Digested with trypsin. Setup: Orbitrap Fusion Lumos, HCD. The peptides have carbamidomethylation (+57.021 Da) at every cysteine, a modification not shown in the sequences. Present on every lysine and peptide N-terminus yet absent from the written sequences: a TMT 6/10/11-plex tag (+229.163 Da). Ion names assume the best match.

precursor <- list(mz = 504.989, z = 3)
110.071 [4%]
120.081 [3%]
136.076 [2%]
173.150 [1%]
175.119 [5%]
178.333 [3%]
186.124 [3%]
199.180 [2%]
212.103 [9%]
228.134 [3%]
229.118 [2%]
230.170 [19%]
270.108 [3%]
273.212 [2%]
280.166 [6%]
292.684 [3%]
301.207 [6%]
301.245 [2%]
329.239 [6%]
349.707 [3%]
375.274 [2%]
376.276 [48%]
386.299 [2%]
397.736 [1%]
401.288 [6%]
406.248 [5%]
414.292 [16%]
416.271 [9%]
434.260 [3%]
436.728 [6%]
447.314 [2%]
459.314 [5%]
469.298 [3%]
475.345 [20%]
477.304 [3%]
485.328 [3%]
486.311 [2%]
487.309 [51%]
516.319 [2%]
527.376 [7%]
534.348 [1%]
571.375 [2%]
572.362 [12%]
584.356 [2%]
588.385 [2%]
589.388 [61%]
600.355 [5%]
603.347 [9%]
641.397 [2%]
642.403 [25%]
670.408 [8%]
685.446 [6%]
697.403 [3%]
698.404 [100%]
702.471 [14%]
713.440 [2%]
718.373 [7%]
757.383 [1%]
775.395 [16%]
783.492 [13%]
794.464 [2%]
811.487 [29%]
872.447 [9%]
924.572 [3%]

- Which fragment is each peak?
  {"b5": 698.404, "y3": 589.388, "b3": 487.309, "y1": 376.276, "b6": 811.487, "y2": 475.345, "intact tag": 230.170, "y4": 702.471, "a6": 783.492, "y3-NH3": 572.362, "internal-PN": 212.103, "b2": 416.271, "a5": 670.408, "b1": 329.239, "y4-NH3": 685.446, "a3": 459.314, "b3-H2O": 469.298, "internal-NL": 228.134, "b7": 924.572, "b6-NH3": 794.464, "y3-H2O": 571.375, "a1": 301.245, "b4": 584.356}

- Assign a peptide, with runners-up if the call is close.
  VSAPNLLNVK
How sure: very strong